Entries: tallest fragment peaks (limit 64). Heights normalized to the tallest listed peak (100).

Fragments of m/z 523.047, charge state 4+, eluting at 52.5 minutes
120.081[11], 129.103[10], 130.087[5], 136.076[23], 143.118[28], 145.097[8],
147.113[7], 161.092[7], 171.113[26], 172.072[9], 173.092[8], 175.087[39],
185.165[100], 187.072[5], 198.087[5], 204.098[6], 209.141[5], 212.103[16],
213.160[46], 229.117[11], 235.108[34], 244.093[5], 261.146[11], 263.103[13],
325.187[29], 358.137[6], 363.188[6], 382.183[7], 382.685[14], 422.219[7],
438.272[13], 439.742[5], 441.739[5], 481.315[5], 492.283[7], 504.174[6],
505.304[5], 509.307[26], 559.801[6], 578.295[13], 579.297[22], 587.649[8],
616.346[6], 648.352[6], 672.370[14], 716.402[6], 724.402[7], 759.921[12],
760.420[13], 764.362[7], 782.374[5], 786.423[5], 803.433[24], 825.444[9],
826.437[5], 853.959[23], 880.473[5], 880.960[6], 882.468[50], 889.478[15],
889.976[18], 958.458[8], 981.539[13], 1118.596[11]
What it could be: {"VIVATSSSLLHVPHTLASEK": "very high, 99%"}
Calculated mass: 2088.1579 Da
Intensity explained: 51%
Backbone bonds with an ion: 13 of 19
Taxon: Aspergillus oryzae
Observed mass: 2088.159 Da
Assignments: y1 = 147.113, y3 = 363.188, y6 = 648.352, y8 = 882.468, y8^2 = 441.739, y9 = 981.539, y10 = 1118.596, y10^2 = 559.801, y11^2 = 616.346, y13^2 = 716.402, y14^2 = 759.921, y15^2 = 803.433, y16^2 = 853.959, y17^2 = 889.478, b2 = 213.160, y1-H2O = 129.103, y1-NH3 = 130.087, y3-H2O^2 = 173.092, y17-H2O^2 = 880.473, y17-NH3^2 = 880.960, a2 = 185.165, internal VA-CO = 143.118, internal VA = 171.113, y14^2 isotope = 760.420, y17^2 isotope = 889.976

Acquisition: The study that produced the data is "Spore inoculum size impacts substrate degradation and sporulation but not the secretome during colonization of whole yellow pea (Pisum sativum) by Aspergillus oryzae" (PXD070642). The study's record names Lathyrus oleraceus and Aspergillus oryzae RIB40. Sample conditions: material: aqueous extract of colonized pea; time: 7 days; medium: whole yellow pea (solid-state fermentation). The proteins were cleaved with trypsin. Analysis was carried out on Orbitrap Exploris 480.